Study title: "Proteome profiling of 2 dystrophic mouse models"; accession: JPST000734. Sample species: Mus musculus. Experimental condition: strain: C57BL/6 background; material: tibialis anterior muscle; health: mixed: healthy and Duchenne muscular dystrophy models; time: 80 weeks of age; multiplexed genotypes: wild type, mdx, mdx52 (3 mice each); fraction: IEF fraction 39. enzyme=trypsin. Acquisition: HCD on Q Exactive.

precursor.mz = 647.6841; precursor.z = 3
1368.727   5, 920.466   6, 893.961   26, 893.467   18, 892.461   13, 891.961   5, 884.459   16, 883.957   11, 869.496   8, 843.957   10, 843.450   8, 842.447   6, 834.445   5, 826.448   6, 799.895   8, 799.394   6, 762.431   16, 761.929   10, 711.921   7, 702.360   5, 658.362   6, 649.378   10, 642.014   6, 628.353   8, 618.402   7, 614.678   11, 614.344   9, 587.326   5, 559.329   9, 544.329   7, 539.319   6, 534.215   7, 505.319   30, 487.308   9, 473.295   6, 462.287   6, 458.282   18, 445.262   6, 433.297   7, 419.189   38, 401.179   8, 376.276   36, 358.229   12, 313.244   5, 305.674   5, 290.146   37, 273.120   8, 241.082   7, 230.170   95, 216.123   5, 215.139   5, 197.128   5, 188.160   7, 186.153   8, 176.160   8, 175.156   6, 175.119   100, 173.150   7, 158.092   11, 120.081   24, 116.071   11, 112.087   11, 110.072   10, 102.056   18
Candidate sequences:
1. (+229.16)-K(+100.02)TSFGSLK(+229.16)DEDR (90%)
Monoisotopic mass: 1940.0257 Da
Share of listed intensity explained: 53%
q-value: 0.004
Source protein: NADH dehydrogenase [ubiquinone] flavoprotein 1, mitochondrial (Ndufv1, Q91YT0)
Species: Mus musculus
Observed mass: 1940.030 Da
Order not fixed by the main ion series: S3-K8
Labelled peaks: imm. E 102.056, imm. R-NH3 112.087, imm. F 120.081, y(1)-NH3 158.092, y(1) 175.119, cleaved tag 230.170, y(2)-NH3 273.120, y(2) 290.146, y(3)-H2O 401.179, y(3) 419.189, b(1) 458.282, y(4) 534.215, b(2) 559.329, b(3)-H2O 628.353, b(9)^2+ 761.929, b(9)^2+ M+1 762.431, b(10)^2+ 826.448, b(11)^2+ 883.957, b(11)^2+ M+1 884.459